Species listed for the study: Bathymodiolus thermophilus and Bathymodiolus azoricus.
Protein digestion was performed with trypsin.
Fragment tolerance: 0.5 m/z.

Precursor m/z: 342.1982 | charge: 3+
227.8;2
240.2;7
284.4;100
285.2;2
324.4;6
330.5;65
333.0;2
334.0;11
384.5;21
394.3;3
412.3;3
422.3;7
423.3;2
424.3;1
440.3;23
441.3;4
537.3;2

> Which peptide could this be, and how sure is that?
1) EQTVIVHAK | 99%

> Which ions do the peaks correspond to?
240.2 [b2-H2O] | 284.4 [y5²⁺] | 334.0 [y6²⁺] | 384.5 [y7²⁺]

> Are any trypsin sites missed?
No site was missed.